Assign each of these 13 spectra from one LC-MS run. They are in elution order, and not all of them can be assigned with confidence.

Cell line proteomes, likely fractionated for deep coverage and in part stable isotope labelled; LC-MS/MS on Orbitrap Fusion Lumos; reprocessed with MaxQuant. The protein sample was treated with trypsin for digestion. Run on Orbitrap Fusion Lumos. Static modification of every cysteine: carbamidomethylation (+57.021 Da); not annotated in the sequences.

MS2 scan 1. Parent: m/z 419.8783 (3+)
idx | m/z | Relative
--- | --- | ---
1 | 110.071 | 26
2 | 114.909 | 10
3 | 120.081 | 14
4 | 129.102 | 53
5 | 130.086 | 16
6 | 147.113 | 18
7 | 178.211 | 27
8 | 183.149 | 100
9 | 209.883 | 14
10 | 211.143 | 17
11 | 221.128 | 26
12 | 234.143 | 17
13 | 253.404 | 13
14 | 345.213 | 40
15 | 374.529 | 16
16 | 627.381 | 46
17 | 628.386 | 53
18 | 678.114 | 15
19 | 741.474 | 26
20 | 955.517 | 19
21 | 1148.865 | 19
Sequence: unidentified

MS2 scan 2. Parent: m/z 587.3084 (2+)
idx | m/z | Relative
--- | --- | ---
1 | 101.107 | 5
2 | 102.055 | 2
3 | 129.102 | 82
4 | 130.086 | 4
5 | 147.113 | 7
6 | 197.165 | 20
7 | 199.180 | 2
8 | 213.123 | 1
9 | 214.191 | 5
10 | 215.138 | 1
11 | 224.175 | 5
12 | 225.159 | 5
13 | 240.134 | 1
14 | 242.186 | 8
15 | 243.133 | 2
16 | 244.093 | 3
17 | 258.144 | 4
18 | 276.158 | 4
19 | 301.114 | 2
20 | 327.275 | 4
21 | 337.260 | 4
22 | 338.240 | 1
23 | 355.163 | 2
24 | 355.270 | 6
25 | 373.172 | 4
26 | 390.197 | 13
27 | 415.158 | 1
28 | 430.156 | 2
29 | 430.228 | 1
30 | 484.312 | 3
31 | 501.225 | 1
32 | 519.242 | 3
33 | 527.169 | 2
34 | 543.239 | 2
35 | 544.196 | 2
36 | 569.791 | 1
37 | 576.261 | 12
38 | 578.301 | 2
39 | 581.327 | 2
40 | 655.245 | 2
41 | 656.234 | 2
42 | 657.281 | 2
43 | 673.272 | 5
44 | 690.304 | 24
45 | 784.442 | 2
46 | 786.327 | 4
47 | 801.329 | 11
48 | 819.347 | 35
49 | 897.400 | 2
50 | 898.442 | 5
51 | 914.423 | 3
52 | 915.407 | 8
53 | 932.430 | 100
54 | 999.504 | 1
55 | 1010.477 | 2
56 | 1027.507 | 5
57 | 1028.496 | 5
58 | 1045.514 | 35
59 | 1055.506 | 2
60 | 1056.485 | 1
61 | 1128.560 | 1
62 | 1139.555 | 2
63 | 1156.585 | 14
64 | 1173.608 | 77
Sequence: KIIENGENEK
Estimated confidence: confident
Also possible: none found
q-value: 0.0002
Explained peaks: 101.107 is a1, 102.055 is immonium E, 129.102 is y1-18, 130.086 is y1-17, 147.113 is y1, 214.191 is a2, 215.138 is internal IE-28, 224.175 is b2-18, 225.159 is b2-17, 242.186 is b2, 243.133 is internal IE, 244.093 is internal EN, 258.144 is y2-18, 276.158 is y2, 301.114 is internal ENG, 327.275 is a3, 337.260 is b3-18, 338.240 is b3-17, 355.270 is b3, 373.172 is y3-17, 390.197 is y3, 415.158 is internal NGEN, 430.156 is internal ENGE, 484.312 is b4, 501.225 is y4-18, 519.242 is y4, 576.261 is y5, 578.301 is parent-18^2+, 581.327 is b5-17, 673.272 is y6-17, 690.304 is y6, 801.329 is y7-18, 819.347 is y7, 914.423 is y8-18, 915.407 is y8-17, 932.430 is y8, 999.504 is a9, 1010.477 is b9-17, 1027.507 is b9, 1028.496 is y9-17, 1045.514 is y9, 1173.608 is parent

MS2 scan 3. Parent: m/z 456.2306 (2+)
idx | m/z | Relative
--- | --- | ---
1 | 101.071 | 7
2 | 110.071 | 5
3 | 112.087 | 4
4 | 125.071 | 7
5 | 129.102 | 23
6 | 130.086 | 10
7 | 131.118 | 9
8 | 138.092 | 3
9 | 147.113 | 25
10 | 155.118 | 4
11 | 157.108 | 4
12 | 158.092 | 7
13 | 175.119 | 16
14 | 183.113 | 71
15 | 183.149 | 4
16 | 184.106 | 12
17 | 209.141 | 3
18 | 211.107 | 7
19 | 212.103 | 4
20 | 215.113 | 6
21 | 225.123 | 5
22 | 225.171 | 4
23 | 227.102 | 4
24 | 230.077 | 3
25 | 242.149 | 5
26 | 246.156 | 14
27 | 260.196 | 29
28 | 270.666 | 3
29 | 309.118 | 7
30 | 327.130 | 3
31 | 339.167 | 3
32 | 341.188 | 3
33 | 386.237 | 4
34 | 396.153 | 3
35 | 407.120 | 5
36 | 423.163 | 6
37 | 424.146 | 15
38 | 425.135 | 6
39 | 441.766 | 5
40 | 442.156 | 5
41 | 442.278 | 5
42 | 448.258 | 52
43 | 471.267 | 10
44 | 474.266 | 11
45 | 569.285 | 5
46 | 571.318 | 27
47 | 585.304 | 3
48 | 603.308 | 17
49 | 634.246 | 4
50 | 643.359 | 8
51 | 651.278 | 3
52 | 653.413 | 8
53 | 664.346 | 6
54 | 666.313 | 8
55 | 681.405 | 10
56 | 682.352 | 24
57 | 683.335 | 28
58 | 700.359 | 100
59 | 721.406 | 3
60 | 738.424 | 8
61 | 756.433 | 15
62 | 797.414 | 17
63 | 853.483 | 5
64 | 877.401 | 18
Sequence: NPPEVEAR
Estimated confidence: probable
Also possible: none found
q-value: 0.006
Explained peaks: 112.087 is immonium R-17, 157.108 is y1-18, 158.092 is y1-17, 175.119 is y1, 184.106 is a2, 212.103 is b2, 246.156 is y2, 474.266 is y4, 585.304 is y5-18, 603.308 is y5, 666.313 is b6, 682.352 is y6-18, 683.335 is y6-17, 700.359 is y6, 797.414 is y7

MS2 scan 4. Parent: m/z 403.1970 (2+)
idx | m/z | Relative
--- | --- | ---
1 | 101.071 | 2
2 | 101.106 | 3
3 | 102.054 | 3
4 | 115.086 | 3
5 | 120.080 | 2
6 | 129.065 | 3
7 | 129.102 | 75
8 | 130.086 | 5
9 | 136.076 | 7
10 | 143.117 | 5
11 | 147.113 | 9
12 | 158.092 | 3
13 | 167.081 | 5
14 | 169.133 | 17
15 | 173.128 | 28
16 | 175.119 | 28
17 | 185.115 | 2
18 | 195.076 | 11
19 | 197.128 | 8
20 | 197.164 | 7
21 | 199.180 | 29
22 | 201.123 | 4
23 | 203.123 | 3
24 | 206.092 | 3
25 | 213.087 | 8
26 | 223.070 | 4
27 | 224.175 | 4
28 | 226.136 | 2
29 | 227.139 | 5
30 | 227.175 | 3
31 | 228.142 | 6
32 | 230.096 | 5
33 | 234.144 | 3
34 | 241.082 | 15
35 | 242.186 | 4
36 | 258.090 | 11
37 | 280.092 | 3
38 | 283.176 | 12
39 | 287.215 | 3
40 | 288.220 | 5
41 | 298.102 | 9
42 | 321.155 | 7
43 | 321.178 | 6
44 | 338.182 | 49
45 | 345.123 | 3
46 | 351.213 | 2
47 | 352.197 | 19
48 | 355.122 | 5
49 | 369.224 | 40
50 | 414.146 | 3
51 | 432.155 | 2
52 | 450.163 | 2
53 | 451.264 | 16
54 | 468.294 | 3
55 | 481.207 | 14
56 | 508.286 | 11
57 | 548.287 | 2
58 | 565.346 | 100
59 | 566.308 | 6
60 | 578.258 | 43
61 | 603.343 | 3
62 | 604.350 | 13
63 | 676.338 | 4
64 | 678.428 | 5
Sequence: (pyro)-QEGGLYR
Estimated confidence: likely
Also possible: none found
Explained peaks: 101.071 is immonium Q, 102.054 is immonium E, 136.076 is immonium Y, 158.092 is y1-17, 175.119 is y1, 213.087 is a2, 223.070 is b2-18, 241.082 is b2, 280.092 is b3-18, 298.102 is b3, 321.155 is y2-17, 338.182 is y2, 355.122 is b4, 451.264 is y3, 508.286 is y4, 548.287 is y5-17, 676.338 is y6-18

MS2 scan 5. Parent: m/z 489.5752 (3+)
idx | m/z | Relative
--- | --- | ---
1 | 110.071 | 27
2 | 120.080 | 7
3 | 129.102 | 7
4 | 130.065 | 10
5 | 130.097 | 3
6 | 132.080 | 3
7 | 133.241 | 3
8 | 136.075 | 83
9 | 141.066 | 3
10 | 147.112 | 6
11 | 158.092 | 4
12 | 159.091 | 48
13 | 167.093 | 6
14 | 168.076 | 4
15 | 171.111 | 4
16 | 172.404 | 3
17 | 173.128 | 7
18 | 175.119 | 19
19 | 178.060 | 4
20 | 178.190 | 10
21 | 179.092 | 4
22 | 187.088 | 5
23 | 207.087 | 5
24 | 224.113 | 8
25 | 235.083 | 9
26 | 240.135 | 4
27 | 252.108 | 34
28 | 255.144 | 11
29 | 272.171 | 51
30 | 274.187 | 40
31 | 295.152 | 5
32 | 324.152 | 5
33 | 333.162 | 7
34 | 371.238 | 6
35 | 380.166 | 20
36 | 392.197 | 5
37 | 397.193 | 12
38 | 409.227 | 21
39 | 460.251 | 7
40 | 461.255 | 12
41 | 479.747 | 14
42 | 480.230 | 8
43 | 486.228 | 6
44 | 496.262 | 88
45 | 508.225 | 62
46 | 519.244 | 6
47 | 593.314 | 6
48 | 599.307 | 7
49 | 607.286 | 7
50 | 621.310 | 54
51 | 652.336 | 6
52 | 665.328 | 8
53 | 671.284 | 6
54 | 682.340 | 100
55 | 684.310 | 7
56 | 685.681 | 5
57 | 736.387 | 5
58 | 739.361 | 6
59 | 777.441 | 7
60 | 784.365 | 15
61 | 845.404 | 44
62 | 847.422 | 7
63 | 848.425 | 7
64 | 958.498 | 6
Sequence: unassigned

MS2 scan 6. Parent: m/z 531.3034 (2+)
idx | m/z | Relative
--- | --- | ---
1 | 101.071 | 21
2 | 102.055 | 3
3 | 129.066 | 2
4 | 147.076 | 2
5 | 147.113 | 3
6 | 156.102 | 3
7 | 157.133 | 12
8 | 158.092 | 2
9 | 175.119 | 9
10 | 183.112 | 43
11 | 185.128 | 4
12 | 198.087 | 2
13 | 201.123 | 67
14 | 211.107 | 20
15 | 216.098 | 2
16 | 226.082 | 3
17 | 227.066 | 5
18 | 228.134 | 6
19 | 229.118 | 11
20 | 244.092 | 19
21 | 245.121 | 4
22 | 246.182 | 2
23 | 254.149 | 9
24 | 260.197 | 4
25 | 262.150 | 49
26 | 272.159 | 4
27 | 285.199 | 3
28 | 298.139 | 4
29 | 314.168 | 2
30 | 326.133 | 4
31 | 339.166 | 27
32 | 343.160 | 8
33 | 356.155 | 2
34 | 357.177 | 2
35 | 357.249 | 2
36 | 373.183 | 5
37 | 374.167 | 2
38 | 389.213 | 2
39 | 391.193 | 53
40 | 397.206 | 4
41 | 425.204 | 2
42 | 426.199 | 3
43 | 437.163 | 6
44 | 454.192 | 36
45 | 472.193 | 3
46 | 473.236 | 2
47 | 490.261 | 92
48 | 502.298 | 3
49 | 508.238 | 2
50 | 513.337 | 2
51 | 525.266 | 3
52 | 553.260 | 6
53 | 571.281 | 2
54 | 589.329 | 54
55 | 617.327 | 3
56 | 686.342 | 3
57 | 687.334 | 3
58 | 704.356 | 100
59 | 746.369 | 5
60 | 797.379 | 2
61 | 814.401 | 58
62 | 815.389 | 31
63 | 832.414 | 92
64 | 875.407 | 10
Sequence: not identified

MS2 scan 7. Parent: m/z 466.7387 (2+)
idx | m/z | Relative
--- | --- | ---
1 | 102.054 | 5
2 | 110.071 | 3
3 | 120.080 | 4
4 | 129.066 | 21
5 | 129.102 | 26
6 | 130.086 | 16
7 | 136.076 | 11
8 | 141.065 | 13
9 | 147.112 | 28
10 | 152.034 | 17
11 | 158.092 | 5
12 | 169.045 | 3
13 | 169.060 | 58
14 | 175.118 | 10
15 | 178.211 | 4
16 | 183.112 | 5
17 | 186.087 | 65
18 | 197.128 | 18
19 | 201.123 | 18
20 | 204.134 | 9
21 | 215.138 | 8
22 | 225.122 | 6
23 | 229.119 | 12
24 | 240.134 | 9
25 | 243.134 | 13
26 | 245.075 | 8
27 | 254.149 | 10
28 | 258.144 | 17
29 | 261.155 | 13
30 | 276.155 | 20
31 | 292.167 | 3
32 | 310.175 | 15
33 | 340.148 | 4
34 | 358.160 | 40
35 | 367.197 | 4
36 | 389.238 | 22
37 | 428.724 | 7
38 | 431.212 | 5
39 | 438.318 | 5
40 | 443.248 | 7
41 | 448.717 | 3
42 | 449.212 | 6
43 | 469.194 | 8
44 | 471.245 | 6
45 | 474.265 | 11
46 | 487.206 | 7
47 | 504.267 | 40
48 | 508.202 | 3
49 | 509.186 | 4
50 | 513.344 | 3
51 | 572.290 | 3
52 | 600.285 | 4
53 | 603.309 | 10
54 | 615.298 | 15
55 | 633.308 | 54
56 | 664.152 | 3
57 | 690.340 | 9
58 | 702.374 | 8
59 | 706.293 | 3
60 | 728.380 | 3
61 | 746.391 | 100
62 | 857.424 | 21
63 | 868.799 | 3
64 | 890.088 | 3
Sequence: no peptide assigned

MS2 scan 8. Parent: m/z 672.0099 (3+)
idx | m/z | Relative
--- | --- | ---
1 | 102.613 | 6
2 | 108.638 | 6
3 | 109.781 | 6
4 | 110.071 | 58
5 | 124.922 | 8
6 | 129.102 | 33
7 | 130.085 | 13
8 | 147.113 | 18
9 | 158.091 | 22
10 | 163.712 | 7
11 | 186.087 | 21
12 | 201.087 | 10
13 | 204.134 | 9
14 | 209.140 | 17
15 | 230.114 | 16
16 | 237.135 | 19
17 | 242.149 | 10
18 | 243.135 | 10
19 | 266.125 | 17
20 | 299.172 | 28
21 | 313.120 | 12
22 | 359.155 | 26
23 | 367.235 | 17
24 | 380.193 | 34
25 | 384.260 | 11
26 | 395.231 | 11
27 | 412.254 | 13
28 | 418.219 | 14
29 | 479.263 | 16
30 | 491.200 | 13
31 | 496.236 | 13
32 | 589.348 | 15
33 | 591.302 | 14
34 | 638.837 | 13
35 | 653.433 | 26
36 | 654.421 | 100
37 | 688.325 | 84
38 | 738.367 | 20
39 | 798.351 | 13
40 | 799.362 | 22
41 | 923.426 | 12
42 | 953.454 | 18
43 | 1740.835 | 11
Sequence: IEHVMQPLLHQPSDNQK
Estimated confidence: probable
Also possible: none found
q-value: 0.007
Explained peaks: 110.071 is immonium H, 129.102 is y1-18, 130.085 is y1-17, 147.113 is y1, 243.135 is b2, 380.193 is b3, 479.263 is b4, 496.236 is internal HVMQ, 589.348 is internal PLLHQ, 591.302 is b10-17^2+, 638.837 is y11^2+, 688.325 is y6, 738.367 is b6, 799.362 is y7-17, 953.454 is y8

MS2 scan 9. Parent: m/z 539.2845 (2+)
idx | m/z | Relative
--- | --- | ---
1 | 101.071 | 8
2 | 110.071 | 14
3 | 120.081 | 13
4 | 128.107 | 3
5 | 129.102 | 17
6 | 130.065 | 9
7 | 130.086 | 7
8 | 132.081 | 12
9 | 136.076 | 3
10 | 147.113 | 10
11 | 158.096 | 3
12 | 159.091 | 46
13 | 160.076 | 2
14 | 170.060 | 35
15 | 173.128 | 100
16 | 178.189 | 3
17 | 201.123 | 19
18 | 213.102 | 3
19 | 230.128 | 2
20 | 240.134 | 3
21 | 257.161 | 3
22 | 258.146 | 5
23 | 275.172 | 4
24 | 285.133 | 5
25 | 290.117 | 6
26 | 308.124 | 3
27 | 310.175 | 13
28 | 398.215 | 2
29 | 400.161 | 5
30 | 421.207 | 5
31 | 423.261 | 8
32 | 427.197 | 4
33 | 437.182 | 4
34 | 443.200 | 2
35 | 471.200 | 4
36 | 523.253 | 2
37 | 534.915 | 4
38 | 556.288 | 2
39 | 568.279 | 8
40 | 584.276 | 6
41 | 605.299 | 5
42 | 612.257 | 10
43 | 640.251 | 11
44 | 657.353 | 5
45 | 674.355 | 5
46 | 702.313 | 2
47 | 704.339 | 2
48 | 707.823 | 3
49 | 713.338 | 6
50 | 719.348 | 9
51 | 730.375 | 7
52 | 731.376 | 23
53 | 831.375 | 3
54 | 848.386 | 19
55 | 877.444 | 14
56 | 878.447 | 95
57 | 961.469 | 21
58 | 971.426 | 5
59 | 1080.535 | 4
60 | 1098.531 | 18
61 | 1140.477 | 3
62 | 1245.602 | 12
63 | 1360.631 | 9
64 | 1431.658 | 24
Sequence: unassigned

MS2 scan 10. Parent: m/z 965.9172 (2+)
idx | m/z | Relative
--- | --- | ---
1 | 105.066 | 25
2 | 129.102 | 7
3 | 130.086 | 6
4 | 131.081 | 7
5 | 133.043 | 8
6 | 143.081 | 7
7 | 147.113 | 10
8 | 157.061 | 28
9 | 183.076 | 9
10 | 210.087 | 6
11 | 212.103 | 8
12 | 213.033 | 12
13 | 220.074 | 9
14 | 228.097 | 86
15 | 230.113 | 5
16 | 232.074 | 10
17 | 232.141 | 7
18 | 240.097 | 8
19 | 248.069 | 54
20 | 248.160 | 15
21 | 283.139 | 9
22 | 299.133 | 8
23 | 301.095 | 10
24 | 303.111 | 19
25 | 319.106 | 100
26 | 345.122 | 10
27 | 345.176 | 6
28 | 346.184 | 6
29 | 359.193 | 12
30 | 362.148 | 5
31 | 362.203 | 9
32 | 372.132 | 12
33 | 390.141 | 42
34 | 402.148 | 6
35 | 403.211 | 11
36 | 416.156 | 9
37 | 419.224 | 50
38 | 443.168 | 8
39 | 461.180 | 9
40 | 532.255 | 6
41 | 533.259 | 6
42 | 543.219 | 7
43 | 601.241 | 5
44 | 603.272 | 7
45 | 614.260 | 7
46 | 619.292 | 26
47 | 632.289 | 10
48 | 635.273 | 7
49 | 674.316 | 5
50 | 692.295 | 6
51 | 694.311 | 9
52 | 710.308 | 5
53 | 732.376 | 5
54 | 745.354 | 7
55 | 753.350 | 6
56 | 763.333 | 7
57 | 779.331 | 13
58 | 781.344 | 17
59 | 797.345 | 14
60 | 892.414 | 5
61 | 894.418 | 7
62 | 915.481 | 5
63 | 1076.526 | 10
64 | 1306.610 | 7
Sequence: none found

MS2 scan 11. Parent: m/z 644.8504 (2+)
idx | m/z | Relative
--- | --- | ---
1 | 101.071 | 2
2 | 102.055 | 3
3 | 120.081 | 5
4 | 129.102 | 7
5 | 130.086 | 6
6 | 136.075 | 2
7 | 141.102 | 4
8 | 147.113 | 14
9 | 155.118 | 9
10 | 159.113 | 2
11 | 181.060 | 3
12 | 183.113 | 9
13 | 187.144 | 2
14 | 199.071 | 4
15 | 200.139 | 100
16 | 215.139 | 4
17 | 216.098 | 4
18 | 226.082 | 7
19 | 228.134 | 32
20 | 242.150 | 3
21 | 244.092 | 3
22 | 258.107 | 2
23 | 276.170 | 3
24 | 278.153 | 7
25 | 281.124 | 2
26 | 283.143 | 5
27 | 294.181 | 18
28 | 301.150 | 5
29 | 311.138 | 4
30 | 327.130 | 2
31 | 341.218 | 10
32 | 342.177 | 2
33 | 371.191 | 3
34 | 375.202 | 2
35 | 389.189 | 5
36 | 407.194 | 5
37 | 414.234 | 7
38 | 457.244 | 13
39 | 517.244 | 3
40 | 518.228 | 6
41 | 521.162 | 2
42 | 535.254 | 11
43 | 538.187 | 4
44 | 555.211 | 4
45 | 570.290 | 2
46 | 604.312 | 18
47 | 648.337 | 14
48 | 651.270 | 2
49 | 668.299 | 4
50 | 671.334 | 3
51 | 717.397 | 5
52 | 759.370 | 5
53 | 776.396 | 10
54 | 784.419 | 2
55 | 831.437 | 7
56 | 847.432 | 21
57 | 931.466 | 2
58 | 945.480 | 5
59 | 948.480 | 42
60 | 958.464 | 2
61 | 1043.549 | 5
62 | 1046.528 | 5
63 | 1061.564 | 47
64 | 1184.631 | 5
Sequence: NILTAQLQEMK
Estimated confidence: confident
Also possible: none found
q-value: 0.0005
Explained peaks: 101.071 is immonium Q, 102.055 is immonium E, 129.102 is y1-18, 130.086 is y1-17, 147.113 is y1, 187.144 is internal LT-28, 200.139 is a2, 215.139 is internal LT, 228.134 is b2, 242.150 is internal QL, 258.107 is internal QE, 278.153 is y2, 301.150 is internal TAQ, 341.218 is b3, 371.191 is internal LQE, 389.189 is y3-18, 407.194 is y3, 414.234 is internal LTAQ, 517.244 is y4-18, 518.228 is y4-17, 535.254 is y4, 648.337 is y5, 759.370 is y6-17, 776.396 is y6, 847.432 is y7, 948.480 is y8, 1043.549 is y9-18, 1061.564 is y9

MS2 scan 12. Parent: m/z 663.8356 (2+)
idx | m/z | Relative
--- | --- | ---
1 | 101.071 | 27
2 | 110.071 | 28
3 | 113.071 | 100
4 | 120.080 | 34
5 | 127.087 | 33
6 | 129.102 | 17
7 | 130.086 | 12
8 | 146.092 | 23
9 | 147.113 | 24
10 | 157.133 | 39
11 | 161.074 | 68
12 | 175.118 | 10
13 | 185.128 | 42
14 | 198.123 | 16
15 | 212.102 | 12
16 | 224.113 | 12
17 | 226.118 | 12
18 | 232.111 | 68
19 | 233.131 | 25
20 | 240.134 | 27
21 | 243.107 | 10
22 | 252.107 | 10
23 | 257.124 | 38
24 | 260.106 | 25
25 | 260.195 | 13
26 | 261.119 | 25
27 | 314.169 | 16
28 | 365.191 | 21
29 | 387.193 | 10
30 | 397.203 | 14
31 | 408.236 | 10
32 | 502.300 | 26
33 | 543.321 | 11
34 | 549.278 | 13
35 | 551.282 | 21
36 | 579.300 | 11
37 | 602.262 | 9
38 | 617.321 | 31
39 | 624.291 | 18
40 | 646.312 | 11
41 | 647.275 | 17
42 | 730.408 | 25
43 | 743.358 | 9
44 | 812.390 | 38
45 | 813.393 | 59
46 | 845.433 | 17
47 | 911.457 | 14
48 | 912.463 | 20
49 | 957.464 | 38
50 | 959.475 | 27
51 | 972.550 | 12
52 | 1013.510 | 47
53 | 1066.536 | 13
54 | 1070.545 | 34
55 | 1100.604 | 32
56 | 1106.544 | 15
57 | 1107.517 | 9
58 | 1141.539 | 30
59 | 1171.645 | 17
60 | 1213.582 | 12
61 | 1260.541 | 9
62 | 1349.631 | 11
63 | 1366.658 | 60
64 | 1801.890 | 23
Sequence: no reliable match

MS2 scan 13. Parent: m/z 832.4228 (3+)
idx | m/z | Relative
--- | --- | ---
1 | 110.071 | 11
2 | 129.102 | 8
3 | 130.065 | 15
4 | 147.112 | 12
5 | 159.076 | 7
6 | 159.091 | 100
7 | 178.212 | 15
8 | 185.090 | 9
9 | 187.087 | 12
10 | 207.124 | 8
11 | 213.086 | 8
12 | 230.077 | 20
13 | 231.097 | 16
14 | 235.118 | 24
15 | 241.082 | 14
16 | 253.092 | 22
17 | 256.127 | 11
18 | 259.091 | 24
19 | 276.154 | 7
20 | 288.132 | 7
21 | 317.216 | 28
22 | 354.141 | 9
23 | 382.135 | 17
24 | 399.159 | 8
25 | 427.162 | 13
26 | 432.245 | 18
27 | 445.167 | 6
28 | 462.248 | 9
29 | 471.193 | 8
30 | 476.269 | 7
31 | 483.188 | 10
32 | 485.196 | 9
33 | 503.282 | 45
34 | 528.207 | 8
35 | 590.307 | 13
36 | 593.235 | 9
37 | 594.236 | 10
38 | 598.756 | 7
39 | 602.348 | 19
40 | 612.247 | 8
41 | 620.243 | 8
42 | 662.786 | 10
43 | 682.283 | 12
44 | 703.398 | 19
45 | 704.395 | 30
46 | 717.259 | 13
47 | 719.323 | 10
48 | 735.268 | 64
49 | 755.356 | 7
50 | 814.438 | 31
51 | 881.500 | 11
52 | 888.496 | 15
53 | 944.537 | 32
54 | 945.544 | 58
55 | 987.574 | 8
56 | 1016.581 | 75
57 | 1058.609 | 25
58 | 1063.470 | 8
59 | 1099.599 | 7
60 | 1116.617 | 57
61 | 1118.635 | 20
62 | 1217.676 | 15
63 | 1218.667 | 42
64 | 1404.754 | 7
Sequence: DHEHTDPHVQQIAVAILDSLEK
Estimated confidence: confident
Also possible: none found
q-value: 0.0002
Explained peaks: 110.071 is immonium H, 129.102 is y1-18, 147.112 is y1, 253.092 is b2, 276.154 is y2, 354.141 is a3, 382.135 is b3, 462.248 is internal PHVQ, 476.269 is y4, 485.196 is b8^2+, 590.307 is internal PHVQQ, 598.756 is b10^2+, 620.243 is b5, 662.786 is b11^2+, 717.259 is b6-18, 719.323 is b12^2+, 735.268 is b6, 888.496 is y8, 987.574 is y9, 1058.609 is y10